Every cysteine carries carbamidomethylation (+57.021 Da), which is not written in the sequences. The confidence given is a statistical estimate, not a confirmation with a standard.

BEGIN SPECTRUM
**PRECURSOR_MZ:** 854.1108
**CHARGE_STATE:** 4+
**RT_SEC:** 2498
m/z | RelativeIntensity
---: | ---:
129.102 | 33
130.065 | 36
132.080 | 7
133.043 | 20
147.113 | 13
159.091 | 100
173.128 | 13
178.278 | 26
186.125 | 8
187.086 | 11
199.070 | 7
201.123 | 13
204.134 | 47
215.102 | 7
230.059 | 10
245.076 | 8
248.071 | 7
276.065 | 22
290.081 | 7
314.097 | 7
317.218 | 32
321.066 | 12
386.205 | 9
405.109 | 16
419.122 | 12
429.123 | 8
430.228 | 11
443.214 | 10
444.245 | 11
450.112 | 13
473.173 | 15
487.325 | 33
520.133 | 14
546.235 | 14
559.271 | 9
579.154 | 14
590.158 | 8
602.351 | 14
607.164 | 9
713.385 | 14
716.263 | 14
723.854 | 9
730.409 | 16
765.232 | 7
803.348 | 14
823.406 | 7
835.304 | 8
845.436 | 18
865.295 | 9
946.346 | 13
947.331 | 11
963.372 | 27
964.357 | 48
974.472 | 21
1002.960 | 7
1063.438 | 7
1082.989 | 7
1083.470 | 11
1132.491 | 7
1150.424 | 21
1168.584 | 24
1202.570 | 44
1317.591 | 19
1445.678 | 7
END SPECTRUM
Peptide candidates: {"VTGQCCEEWVCDEDSIKDPMEDQDGLLGK": 0.99}
Mods: only the fixed ones
Molecular formula: C139H217N37O55S4
Calculated monoisotopic mass: 3412.4204 Da
Intensity explained: 73%
Bond coverage: 20 of 28
From protein: CCN family member 1 (CCN1, O00622)
Position in protein: 153-181
Taxon: Homo sapiens
Ion assignments: y1-H2O (129.102), imm C(cam) (133.043), y1 (147.113), imm W (159.091), a2 (173.128), y2-H2O (186.125), b2 (201.123), y2 (204.134), DE internal (245.076), CD-CO internal (248.071), CD internal (276.065), CE internal (290.081), y3 (317.218), CC internal (321.066), b4 (386.205), CDE internal (405.109), CEE internal (419.122), DSIK internal (444.245), CCE internal (450.112), DPME internal (473.173), y5 (487.325), CDED internal (520.133), b5 (546.235), CCEE internal (579.154), y6 (602.351), y7-NH3 (713.385), y7 (730.409), y15^2 (823.406), b7 (835.304), y8 (845.436), b8-H2O (946.346), b8-NH3 (947.331), b8 (964.357), y9 (974.472), y18^2 (1002.960), y19^2 (1082.989), y20^2 (1132.491), b9 (1150.424), y11 (1202.570), y12 (1317.591), y13 (1445.678)

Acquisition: Species: Homo sapiens. Conditions of this sample: material: conditioned medium; strain: follower subpopulation. Proteins were cut into peptides with trypsin. Run on Thermo Orbitrap Fusion Lumos Tribrid, fragmented with HCD.